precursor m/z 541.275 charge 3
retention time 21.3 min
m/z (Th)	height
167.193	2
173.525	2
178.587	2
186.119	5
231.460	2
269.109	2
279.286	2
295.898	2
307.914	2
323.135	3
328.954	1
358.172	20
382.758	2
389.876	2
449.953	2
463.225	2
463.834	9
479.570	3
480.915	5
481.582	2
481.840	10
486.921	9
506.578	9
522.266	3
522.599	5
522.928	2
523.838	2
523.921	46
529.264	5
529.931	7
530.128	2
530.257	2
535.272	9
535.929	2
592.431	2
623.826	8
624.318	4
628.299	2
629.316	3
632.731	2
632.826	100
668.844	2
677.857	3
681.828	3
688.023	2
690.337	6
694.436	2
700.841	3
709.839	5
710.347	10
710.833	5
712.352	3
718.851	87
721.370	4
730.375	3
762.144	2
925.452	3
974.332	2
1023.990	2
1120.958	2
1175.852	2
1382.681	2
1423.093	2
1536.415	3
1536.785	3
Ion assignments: 269.109 (y2 +SY) | 925.452 (y8) | 463.225 (y8 2+) | 632.826 (y11 2+ +PNK) | 690.337 (y12 2+ +D) | 718.851 (y13 2+ +G) | 479.570 (y13 3+) | 522.266 (y14 3+ +K) | 358.172 (b4) | 623.826 (y11-H2O 2+) | 624.318 (y11-NH3 2+) | 681.828 (y12-NH3 2+) | 709.839 (y13-H2O 2+) | 710.347 (y13-NH3 2+) | 668.844 (b13-NH3 2+) | 712.352 (b14-NH3 2+) | 535.272 (parent-H2O 3+) | 522.599 (y14 3+ 13C)
Possible peptides:
  GKGDPNKPRGKMSSY 90%
Modifications: none
Elemental formula: C68H112N22O22S
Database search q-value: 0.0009
Source protein: High mobility group protein B2 (HMGB2, P26583)
Species: Homo sapiens
Order not shown by the fragments: P5-K7, P8-S13, S14-Y15

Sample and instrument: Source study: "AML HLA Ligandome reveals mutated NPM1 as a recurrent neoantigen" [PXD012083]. Organism: Homo sapiens. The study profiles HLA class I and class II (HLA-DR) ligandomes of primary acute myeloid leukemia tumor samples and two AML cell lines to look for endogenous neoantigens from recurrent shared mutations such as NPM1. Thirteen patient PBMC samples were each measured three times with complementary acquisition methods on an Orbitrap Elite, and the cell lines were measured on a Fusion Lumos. Sample conditions: material: peripheral blood mononuclear cells; clinical group: acute myeloid leukemia; extract: HLA-bound peptides (immunoprecipitation). No protease was used to prepare these peptides. These are CID spectra.